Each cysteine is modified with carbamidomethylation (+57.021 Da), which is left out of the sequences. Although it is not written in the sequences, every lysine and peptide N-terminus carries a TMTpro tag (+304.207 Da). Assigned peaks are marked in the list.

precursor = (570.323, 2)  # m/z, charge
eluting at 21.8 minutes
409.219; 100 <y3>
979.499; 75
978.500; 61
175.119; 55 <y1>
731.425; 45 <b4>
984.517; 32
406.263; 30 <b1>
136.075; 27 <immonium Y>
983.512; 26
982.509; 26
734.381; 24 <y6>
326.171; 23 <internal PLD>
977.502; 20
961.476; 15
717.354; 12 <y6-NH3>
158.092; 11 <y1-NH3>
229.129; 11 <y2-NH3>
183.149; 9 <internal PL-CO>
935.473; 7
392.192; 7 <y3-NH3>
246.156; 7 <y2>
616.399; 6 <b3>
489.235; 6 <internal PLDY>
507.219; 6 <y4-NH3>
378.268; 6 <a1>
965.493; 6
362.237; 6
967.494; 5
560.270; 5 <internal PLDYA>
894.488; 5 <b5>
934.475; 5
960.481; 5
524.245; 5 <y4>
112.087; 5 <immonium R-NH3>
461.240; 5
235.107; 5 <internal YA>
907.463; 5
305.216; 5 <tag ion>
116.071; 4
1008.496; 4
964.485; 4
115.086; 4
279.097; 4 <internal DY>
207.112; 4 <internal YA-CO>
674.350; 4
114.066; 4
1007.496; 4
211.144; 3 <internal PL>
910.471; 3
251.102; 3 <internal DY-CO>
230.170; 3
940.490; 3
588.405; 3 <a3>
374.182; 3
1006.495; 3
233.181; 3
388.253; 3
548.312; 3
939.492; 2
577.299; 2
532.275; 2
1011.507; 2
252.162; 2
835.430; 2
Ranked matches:
1. TPLDYAR: uncertain, 60%
2. TPIDYAR: uncertain, 40%
The I/L forms fit the peaks equally well.
Neutral mass: 1138.631 Da

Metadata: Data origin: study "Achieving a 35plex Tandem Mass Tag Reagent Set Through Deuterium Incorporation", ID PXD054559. Material from Homo sapiens was analysed. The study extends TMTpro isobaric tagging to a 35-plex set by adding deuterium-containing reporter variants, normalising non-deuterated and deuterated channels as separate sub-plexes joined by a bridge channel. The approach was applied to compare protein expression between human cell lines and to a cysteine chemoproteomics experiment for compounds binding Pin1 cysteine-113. Digestion was done with trypsin. Fragmentation: HCD.